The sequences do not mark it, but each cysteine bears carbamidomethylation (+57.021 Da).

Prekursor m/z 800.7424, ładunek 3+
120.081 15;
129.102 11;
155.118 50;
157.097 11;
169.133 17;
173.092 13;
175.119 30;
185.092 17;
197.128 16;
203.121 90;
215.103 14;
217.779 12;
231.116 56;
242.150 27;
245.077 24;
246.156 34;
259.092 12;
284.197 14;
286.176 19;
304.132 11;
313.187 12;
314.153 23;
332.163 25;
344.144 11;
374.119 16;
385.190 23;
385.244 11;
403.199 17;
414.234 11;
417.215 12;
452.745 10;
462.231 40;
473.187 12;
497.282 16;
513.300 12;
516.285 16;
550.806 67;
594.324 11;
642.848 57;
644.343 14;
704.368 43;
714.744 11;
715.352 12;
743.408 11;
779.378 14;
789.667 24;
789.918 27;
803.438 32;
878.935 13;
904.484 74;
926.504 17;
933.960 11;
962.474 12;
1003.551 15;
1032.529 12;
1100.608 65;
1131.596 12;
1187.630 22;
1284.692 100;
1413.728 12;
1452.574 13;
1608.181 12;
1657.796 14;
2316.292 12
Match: VMTALQVDEEPSPVTVK[GG]SEAR
Conf.: almost certain, 99%
Runners-up: none in contention
Modified residues: a diglycine remnant of ubiquitin on K17; Theoretical neutral mass: 2399.2002 Da; Matched intensity: 79%; Bonds covered: 17 of 20; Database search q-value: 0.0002; Protein: Amino acid transporter (A0A0F7SL00); Protein positions: 14-34; Species: Phaffia rhodozyma; Order not fixed by the main ion series: V1-M2, D8-E9, S18-E19
Matched peaks: internal PS-CO 157.097, internal PV-CO 169.133, internal TA 173.092, y1 175.119, internal PS 185.092, internal PV 197.128, a2 203.121, internal VD 215.103, b2 231.116, internal LQ 242.150, internal DE 245.077, y2 246.156, internal EE 259.092, internal TAL 286.176, internal MTA 304.132, internal ALQ 313.187, b3-H2O 314.153, b3 332.163, internal VDE 344.144, internal DEE 374.119, b4-H2O 385.190, b4 403.199, internal TALQ 414.234, internal MTAL 417.215, y7^2 452.745, y4 462.231, internal VDEE 473.187, b5 516.285, y9^2 550.806, y10^2 594.324, y11^2 642.848, b6 644.343, y5 704.368, b7 743.408, y6 803.438, y15^2 878.935, y7 904.484, y16-H2O^2 933.960, y8 1003.551, y9 1100.608, y10 1187.630, y11 1284.692, y12 1413.728, y14 1657.796

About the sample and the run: The origin of the sample is Phaffia rhodozyma. Sample conditions: strain: CBS 6938; genotype: wild type; material: cells; time: 12 h culture; extract: K-ε-GG ubiquitin remnant peptide enrichment. The digestion used trypsin. Fragment spectra were generated by HCD and measured on Q Exactive HF-X.